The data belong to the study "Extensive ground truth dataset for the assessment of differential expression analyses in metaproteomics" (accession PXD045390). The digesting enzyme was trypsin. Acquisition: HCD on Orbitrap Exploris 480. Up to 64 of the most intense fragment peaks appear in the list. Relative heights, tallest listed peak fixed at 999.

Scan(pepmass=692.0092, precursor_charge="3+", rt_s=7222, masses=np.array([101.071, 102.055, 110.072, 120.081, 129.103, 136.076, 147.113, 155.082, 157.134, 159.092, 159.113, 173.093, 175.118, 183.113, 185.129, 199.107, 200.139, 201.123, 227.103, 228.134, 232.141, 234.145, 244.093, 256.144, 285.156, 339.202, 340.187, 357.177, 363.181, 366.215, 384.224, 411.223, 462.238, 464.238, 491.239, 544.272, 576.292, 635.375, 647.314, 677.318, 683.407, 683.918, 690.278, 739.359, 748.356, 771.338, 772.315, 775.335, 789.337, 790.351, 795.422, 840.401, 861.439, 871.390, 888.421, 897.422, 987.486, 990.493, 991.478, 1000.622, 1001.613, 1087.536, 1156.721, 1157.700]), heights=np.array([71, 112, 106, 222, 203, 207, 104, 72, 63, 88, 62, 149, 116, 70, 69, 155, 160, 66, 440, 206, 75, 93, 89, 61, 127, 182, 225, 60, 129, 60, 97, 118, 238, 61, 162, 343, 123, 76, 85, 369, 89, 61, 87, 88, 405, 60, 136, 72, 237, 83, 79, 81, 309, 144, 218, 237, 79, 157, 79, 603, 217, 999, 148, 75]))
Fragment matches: 101.071 Imm-Q, 102.055 Imm-E, 157.134 int. LA-CO, 159.092 Imm-W, 175.118 y1+, 185.129 int. LA, 199.107 int. PE-CO, 200.139 a2+, 227.103 int. PE, 228.134 b2+, 232.141 y2+, 244.093 int. NE, 340.187 int. PEL, 357.177 b3+, 363.181 y3+, 411.223 int. PELA, 491.239 y4+, 544.272 y9++, 677.318 y5+, 690.278 b6+, 748.356 y6+, 771.338 b7-H2O+, 772.315 b7-NH3+, 789.337 b7+, 861.439 y7+, 871.390 b8-NH3+, 888.421 b8+, 987.486 b9+, 1087.536 y9+
Candidate: LNEMSDVVVPELAWQMGR (99%)
Modifications: none
Theoretical neutral mass: 2073.0023 Da
Precursor mass error: +1.7 ppm
Share of listed intensity explained: 56%
Bond coverage: 13 of 17
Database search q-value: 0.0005
Neutral mass: 2073.006 Da